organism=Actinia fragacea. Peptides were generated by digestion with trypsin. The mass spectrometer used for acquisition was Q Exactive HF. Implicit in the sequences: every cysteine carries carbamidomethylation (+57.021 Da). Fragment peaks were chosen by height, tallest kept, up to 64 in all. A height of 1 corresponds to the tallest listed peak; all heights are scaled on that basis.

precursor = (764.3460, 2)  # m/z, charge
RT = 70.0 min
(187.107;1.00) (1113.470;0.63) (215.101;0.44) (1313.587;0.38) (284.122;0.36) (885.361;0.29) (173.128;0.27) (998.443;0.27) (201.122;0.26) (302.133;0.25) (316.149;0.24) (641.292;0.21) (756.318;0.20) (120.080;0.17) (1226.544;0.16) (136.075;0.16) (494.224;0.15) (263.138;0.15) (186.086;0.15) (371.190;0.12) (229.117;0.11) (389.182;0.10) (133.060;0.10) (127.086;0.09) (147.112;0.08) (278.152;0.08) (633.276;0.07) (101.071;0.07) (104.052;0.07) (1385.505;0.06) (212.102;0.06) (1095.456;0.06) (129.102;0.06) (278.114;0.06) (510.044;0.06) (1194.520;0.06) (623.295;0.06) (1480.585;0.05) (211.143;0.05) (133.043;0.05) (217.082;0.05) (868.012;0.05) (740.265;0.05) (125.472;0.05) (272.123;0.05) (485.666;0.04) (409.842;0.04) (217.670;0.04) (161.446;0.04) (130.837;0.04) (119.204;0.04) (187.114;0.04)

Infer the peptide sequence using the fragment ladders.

The precursor at m/z 764.3460, charge 2+, has a neutral mass of 1526.677 Da.

y series (read from the C-terminus; start 19.018, water plus a proton):
y1 147.112: +128.094 = K
y2 278.152: +131.040 = M
y4 494.224: +216.072 = perhaps D + T, or E + S (order unknown)
y5 641.292: +147.068 = F
y6 756.318: +115.026 = D
y7 885.361: +129.043 = E
y8 998.443: +113.082 = L/I
y9 1113.470: +115.027 = D
y10 1226.544: +113.074 = L/I
y11 1313.587: +87.043 = S
Delta (MH+ - last y): 214.10 = perhaps D + V (order unknown)

Stepping through the b ions from the N-terminus, beginning from a proton (1.007):
b2 215.101: +214.094 = perhaps D + V (order unknown)
b3 302.133: +87.032 = S

Together the steps give <gap 214.094>SLDLEDF<gap 216.072>MK, with each open stretch written as its mass. Mass does not tell L from I, so L stands for either.

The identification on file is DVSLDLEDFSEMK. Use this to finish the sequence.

The gap of 214.094 is DV, calculated 214.095.
The gap of 216.072 is SE, calculated 216.075.
Total: 1526.681 Da calculated, 1526.677 Da from the precursor.

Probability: 0.99
Ions assigned:
104.05 M immonium
120.08 F immonium
129.10 y1-H2O
147.11 y1
173.13 int(SL-CO)
187.11 a2
201.12 int(SL)
215.10 b2
217.08 int(SE)
229.12 int(LD)
278.15 y2
284.12 b3-H2O
302.13 b3
316.15 int(SLD)
389.18 y3-H2O
494.22 y4
641.29 y5
756.32 y6
885.36 y7
998.44 y8
1095.46 y9-H2O
1113.47 y9
1226.54 y10
1313.59 y11